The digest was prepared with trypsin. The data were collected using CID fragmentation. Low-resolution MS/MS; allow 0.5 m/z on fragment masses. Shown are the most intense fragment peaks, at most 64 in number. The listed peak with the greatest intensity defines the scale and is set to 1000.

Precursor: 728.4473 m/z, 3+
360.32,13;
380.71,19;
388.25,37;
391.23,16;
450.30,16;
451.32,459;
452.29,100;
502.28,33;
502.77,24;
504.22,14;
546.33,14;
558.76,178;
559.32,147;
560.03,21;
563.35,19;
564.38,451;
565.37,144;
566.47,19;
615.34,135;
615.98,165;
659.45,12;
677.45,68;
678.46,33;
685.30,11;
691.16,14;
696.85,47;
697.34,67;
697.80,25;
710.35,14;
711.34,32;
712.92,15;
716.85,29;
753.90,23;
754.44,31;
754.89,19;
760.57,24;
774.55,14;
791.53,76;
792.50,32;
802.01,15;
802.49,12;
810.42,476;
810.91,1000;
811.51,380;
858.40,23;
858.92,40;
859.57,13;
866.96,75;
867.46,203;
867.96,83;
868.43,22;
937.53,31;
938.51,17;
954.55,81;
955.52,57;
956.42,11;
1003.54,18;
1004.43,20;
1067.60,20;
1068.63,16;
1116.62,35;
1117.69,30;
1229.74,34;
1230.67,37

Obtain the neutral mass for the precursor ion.
Mass (neutral) 2182.320 Da, computed as (m/z − 1.00728) × 3.

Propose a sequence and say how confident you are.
{"(+42.01)-ATLK(+304.21)DQLIYNLLK(+304.21)": "99%"}

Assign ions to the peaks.
- 451.32: y1
- 564.38: y2
- 677.45: y3
- 791.53: y4
- 954.55: y5
- 760.57: b4
- 1003.54: b6
- 502.28: b6++
- 1116.62: b7
- 558.76: b7++
- 1229.74: b8
- 615.34: b8++
- 696.85: b9++
- 753.90: b10++
- 810.91: b11++
- 867.46: b12++
- 937.53: y5-NH3
- 452.29: y1 13C
- 565.37: y2 13C
- 678.46: y3 13C
- 792.50: y4 13C
- 938.51: y5-NH3 13C
- 955.52: y5 13C
- 1117.69: b7 13C

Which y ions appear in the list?
y1, y2, y3, y4 and y5.

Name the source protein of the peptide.
L-lactate dehydrogenase A chain (LDHA, P00338), residues 2 to 14.

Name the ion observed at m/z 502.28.
That's b6++ at m/z 502.28, in other words the first 6 residues (ATLKDQ), charge 2+.